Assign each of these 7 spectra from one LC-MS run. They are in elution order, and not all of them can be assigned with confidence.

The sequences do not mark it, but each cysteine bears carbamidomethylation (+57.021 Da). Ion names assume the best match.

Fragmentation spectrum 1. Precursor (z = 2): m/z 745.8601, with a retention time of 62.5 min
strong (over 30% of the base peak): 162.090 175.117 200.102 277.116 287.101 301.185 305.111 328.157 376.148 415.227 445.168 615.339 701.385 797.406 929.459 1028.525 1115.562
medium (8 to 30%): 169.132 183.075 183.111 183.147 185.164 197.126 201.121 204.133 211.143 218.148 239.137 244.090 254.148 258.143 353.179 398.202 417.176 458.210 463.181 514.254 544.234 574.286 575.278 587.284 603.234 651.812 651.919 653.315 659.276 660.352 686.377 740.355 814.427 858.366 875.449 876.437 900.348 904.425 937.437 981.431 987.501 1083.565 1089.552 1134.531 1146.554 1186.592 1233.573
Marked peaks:
- a1, 162.090
- internal SI-H2O, 183.111
- internal QA, 200.102
- internal SI, 201.121
- y2, 204.133
- internal DQ, 244.090
- internal ASV, 258.143
- a2, 277.116
- b2-H2O, 287.101
- y3, 301.185
- b2, 305.111
- b3, 376.148
- y4-NH3, 398.202
- y4, 415.227
- b4-H2O, 445.168
- b4, 463.181
- b5-H2O, 544.234
- y6, 615.339
- y7, 686.377
- y8-NH3, 797.406
- y8, 814.427
- b8-H2O, 858.366
- y9, 929.459
- y10, 1028.525
- y11, 1115.562
- y12, 1186.592
Top hit: [+42.0106]-FDASVDQASINPGK (prob. 0.99)
Modifications: acetylation on the N-terminus
Theoretical neutral mass: 1489.7049 Da
Protein's organism: Homo sapiens
Order not shown by the fragments: F1-D2, S9-I10, G13-K14

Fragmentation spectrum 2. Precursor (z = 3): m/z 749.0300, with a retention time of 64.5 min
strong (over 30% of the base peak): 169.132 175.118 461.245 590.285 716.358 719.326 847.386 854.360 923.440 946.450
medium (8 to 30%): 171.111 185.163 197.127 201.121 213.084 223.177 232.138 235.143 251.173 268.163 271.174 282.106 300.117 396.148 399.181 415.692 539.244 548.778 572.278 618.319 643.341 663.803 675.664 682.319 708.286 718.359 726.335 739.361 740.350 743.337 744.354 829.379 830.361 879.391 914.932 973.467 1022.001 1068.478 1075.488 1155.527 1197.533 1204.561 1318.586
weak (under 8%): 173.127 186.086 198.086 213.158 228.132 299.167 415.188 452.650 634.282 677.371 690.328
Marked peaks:
- internal PV-CO, 169.132
- internal VA, 171.111
- y1, 175.118
- internal QG, 186.086
- internal PV, 197.127
- internal VQ, 228.132
- y2, 232.138
- internal PVA, 268.163
- b3-H2O, 282.106
- b3, 300.117
- b4, 399.181
- y7-H2O++, 415.188
- y7-H2O++ isotope, 415.692
- y4, 461.245
- y5-H2O, 572.278
- y5, 590.285
- b13-H2O++, 690.328
- y6, 719.326
- y7-H2O, 829.379
- y7-NH3, 830.361
- y7, 847.386
- y16-NH3++, 914.932
- y16++, 923.440
- y8, 946.450
- y9, 1075.488
- y11, 1318.586
Top hit: DSPVATNKLDQEVQEETQGR with an M+1 precursor (prob. 0.90)
Modifications: none
Theoretical neutral mass: 2243.0666 Da
Protein's organism: Homo sapiens
Order not shown by the fragments: D1-P3, A5-L9, D10-Q11, T17-Q18

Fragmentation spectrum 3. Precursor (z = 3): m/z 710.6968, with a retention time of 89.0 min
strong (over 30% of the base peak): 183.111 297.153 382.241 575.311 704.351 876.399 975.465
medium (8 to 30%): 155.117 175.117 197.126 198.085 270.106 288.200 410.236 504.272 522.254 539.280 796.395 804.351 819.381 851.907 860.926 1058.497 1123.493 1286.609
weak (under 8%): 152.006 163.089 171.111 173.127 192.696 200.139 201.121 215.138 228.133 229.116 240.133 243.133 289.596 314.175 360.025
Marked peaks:
- a2, 171.111
- y1, 175.117
- internal NI-CO, 200.139
- internal DL-CO, 201.121
- internal IE-CO, 215.138
- internal NI, 228.133
- internal DL, 229.116
- internal IE, 243.133
- y2, 288.200
- y4, 504.272
- y5, 575.311
- y6, 704.351
- y7, 819.381
- y8, 876.399
- y9, 975.465
Top hit: [+42.0106]-VGNIEIKDLMVGDEASELR (prob. 0.90)
Modifications: acetylation on the N-terminus
Theoretical neutral mass: 2129.0674 Da
Protein's organism: Homo sapiens
Order not shown by the fragments: V1-M10, S16-E17

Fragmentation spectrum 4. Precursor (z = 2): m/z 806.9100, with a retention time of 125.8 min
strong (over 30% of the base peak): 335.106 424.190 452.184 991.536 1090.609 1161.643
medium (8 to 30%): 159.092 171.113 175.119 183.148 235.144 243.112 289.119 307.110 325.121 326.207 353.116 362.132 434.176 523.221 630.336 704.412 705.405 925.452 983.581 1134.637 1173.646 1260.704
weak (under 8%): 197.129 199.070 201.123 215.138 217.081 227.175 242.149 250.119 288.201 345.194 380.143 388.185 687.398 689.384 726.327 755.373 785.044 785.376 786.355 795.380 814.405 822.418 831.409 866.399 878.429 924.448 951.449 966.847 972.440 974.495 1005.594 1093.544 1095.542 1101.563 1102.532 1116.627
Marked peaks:
- W immonium, 159.092
- internal VA, 171.113
- y1, 175.119
- y2, 288.201
- b2-CH4SO, 289.119
- a2, 325.121
- b2-H2O, 335.106
- b2, 353.116
- b3-CH4SO, 388.185
- a3, 424.190
- b3-H2O, 434.176
- b3, 452.184
- b4, 523.221
- y6, 704.412
- y8-NH3, 974.495
- y8, 991.536
- y9, 1090.609
- y10, 1161.643
- y11, 1260.704
Top hit: [+42.0106]-M[+15.9949]YVAVWTPYGVLR (prob. 0.99)
Modifications: acetylation on the N-terminus and oxidation on M1
Theoretical neutral mass: 1611.8119 Da
Protein's organism: Homo sapiens
Order not shown by the fragments: M1-Y2, W6-T7, P8-V11

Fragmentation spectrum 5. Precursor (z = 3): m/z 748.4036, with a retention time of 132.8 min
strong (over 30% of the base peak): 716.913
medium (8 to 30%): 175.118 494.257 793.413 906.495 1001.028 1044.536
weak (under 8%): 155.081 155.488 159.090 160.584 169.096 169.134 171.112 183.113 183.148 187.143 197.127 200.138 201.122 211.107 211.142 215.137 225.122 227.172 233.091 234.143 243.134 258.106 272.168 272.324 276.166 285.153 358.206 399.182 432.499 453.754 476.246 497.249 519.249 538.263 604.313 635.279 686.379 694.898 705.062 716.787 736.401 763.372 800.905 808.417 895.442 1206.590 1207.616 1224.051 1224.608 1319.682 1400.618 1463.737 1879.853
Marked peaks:
- a2, 215.137
- b2-H2O, 225.122
- y2, 234.143
- b2, 243.134
- internal LGN, 285.153
- b4-H2O, 399.182
- y8++, 453.754
- y4-H2O, 476.246
- y4, 494.257
- y6, 736.401
- y7, 793.413
- y14++, 800.905
- y8, 906.495
- y18++, 1001.028
- y19++, 1044.536
- b11-H2O, 1206.590
- b11, 1224.608
- b12-H2O, 1319.682
- y13, 1463.737
Top hit: [+42.0106]-LSSSIIHEIDSILGNKPYSK (prob. 0.90)
Modifications: acetylation on the N-terminus
Theoretical neutral mass: 2242.1845 Da
Protein's organism: Homo sapiens
Order not shown by the fragments: S3-I6, E8-S11, N15-K16, P17-Y18, S19-K20

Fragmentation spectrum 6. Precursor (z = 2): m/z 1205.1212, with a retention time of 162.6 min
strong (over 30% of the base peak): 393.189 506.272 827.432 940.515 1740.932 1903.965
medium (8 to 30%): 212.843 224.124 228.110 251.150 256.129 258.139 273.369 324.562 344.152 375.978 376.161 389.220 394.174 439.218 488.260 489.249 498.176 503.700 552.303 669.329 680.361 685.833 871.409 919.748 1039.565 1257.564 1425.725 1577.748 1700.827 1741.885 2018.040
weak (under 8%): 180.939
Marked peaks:
- internal HL, 251.150
- b2, 256.129
- b3-NH3, 376.161
- internal IFQ, 389.220
- b3, 393.189
- y3, 439.218
- b4-H2O, 488.260
- b4-NH3, 489.249
- b4, 506.272
- y4, 552.303
- b5, 669.329
- y5, 680.361
- b12++, 685.833
- y6, 827.432
- y7, 940.515
- b11, 1257.564
- y16, 1903.965
Top hit: [+42.0106]-VNHLYSDLSDALVIFQLYEK (prob. 0.99)
Modifications: acetylation on the N-terminus
Theoretical neutral mass: 2408.2264 Da
Protein's organism: Homo sapiens
Order not shown by the fragments: V1-N2, S6-A11, Y18-K20

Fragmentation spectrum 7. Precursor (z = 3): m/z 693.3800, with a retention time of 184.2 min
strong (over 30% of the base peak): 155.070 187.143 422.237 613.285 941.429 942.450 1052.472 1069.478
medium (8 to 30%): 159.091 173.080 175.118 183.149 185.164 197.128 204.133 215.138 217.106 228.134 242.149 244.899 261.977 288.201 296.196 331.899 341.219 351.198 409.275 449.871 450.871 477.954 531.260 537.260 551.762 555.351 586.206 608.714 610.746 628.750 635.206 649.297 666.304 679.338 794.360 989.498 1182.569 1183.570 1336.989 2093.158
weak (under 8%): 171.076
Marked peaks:
- a2, 187.143
- b2-H2O, 197.128
- y2, 204.133
- b2, 215.138
- internal VQ, 228.134
- internal QL, 242.149
- internal VQL, 341.219
- y3, 351.198
- y4, 422.237
- y5, 537.260
- b6, 555.351
- y6, 666.304
- y7, 794.360
- y8, 941.429
- y9-NH3, 1052.472
- y9, 1069.478
- y10, 1182.569
- y10 isotope, 1183.570
Top hit: TLAGLVVQLLQFQEDAFGK with an M+1 precursor (prob. 0.55); or TLAGLVVQ[+0.9840]LLQFQEDAFGK (prob. 0.30)
A deamidated peptide is hard to tell from a heavier isotope of the unmodified one.
Protein's organism: Homo sapiens

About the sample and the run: The sample was prepared from Homo sapiens. Recorded for this sample: material: monocyte culture supernatant (secretome); method: SDS-PAGE in-gel digest, nanoLC-MS/MS Q Exactive HCD, label-free. Digestion was done with trypsin. Dissociation method: HCD.